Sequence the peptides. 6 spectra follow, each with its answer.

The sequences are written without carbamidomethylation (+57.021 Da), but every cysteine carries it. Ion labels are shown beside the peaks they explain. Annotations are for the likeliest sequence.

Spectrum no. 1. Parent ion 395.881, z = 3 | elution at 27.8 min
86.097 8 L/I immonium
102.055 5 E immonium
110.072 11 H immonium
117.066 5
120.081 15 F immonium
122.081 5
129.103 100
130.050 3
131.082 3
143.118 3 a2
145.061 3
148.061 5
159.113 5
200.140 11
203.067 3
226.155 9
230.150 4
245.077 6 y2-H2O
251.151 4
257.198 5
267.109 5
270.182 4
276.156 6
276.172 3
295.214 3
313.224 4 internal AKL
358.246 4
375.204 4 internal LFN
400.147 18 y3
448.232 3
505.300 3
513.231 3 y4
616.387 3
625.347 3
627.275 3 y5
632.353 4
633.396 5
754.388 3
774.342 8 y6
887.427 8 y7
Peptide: VAKLFNIHED
Probability correct: 99%
Explained intensity: 31%
Source protein: Apoptosis-inducing factor 1, mitochondrial (AIFM1, O95831)
Protein positions: 604-613
Observed mass: 1184.621 Da
Stretches of unproven order: V1-K3, H8-D10

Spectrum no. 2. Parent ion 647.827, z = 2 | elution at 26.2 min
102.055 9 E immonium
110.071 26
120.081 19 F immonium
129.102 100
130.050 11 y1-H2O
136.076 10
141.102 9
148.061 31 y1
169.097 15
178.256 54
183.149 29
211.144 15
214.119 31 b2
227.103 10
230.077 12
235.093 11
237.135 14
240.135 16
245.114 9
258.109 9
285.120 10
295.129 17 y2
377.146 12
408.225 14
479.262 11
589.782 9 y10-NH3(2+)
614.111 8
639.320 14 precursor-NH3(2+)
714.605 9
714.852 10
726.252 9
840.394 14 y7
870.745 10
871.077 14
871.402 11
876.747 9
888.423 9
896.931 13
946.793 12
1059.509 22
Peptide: VNLQAM(ox)KAQFE
Probability correct: 90%
Explained intensity: 23%
Source protein: Myosin-9 (MYH9, P35579)
Protein positions: 1560-1570
Observed mass: 1293.639 Da
Stretches of unproven order: V1-N2, L3-Q4, A5-Q9

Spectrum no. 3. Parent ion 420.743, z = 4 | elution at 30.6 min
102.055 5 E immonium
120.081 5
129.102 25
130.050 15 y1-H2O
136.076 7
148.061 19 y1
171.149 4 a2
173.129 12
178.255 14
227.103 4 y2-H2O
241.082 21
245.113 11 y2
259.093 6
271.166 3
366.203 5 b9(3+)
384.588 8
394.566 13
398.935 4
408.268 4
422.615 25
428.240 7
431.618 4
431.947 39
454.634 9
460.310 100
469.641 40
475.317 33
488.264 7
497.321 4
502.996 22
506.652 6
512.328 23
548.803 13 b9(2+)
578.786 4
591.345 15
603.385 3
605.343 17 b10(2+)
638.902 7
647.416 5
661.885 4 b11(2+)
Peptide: VVKTHLRDM(ox)IILPE
Probability correct: 90%
Explained intensity: 17%
Source protein: Small ribosomal subunit protein uS19 (RPS15, P62841)
Protein positions: 75-88
Observed mass: 1678.943 Da
Stretches of unproven order: V1-M9

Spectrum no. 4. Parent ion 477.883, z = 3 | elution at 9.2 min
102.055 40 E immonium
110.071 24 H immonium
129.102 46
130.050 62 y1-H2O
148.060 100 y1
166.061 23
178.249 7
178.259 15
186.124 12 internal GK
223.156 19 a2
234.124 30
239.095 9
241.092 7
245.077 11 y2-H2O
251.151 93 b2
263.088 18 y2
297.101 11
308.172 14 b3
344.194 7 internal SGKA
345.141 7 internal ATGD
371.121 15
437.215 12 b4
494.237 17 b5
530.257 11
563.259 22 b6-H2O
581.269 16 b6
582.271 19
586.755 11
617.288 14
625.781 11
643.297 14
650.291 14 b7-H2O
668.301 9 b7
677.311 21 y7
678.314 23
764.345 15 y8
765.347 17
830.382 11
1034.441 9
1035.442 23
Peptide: LHGEGSSSGKATGDE
Probability correct: 99%
Explained intensity: 62%
Source protein: Small ribosomal subunit protein eS1 (RPS3A, P61247)
Protein positions: 231-245
Observed mass: 1430.627 Da
Stretches of unproven order: L1-H2, G9-G13

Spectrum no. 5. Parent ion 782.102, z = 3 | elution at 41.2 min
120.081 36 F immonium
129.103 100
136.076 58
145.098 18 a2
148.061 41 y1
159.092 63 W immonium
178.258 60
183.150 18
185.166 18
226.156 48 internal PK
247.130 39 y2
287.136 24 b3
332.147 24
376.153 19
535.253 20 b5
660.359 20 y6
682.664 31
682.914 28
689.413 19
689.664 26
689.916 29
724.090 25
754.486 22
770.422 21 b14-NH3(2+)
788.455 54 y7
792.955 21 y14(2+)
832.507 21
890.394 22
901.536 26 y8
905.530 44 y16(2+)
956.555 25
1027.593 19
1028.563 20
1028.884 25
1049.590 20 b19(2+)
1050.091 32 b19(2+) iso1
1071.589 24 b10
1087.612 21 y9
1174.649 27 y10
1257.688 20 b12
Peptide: ATNFTPKPITVSWLKDGKLVE
Probability correct: 99%
Explained intensity: 50%
Observed mass: 2343.284 Da
Stretches of unproven order: A1-N3, F4-T5, P6-K7, P8-T10, D16-L19

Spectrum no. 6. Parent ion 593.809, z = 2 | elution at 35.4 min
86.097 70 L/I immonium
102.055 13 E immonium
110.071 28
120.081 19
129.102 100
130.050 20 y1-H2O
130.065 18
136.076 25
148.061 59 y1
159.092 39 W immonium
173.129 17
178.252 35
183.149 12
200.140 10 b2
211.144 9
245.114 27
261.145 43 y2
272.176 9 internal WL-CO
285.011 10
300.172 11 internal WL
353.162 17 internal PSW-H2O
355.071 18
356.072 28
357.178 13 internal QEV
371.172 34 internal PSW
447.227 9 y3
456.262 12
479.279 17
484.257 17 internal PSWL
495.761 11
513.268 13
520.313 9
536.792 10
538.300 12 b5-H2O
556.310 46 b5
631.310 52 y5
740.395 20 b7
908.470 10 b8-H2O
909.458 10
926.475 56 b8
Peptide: AKQEVPSWLE
Probability correct: 98%
Explained intensity: 57%
Observed mass: 1185.603 Da
Stretches of unproven order: A1-K2, Q3-V5, P6-S7

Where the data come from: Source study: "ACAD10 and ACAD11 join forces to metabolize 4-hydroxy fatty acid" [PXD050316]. Biological source: Homo sapiens. HA/SBP-tagged ACAD10 affinity-purified from HepG2 lysate with anti-HA or streptavidin beads; S-Trap digestion with trypsin/LysC; nano-LC reversed-phase C18 gradient; Orbitrap Fusion Lumos DDA with HCD, Orbitrap MS1/MS2; Proteome Discoverer Sequest search. Sample details: material: cell lysate affinity pull-down; extract: anti-HA pull-down. Instrument used: Orbitrap Fusion Lumos. Fragmentation used: HCD.